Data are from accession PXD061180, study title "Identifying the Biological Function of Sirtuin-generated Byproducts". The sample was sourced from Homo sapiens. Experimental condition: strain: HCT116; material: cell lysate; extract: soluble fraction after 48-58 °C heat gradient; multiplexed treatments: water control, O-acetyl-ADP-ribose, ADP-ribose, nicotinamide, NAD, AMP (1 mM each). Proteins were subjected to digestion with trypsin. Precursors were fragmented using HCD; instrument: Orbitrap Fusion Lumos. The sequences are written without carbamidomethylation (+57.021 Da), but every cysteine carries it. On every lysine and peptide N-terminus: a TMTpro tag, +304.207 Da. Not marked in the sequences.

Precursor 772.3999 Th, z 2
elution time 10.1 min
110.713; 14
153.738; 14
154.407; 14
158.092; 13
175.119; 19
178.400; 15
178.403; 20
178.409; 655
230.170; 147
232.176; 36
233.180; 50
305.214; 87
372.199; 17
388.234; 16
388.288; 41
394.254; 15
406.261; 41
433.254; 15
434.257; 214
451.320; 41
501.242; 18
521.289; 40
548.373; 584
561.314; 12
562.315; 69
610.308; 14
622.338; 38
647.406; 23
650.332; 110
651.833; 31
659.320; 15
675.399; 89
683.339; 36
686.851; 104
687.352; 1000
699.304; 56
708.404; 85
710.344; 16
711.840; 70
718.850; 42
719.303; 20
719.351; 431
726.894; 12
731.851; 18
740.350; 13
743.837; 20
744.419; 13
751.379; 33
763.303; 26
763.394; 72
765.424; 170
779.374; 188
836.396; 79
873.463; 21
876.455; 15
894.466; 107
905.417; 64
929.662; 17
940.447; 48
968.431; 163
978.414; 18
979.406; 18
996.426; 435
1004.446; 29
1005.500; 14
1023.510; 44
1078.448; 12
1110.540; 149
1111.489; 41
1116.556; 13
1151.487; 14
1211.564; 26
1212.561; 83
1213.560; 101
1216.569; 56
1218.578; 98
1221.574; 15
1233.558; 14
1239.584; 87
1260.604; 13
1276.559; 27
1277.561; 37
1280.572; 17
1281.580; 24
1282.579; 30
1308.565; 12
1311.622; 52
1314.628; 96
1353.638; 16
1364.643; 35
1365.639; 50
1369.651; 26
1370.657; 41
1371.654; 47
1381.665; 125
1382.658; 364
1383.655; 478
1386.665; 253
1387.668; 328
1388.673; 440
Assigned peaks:
- tag ion, 305.214
- a(1), 406.261
- b(1), 434.257
- y(1), 451.320
- b(2), 521.289
- y(2), 548.373
- a(3), 622.338
- b(3), 650.332
- y(3), 708.404
- a(4), 751.379
- prec-H2O++, 763.394
- y(4), 765.424
- b(4), 779.374
- b(5), 836.396
- y(5)-H2O, 876.455
- y(5), 894.466
- a(6), 968.431
- b(6)-H2O, 978.414
- b(6), 996.426
- y(6)-H2O, 1005.500
- y(6), 1023.510
- y(7), 1110.540
Proposed sequence: ESEEGCPK, probability 0.99
Mods: only the fixed ones | Molecular formula: C52[13C]14H108N12[15N]4O23S | Explained intensity: 30% | Organism: Homo sapiens | Order not fixed by the main ion series: none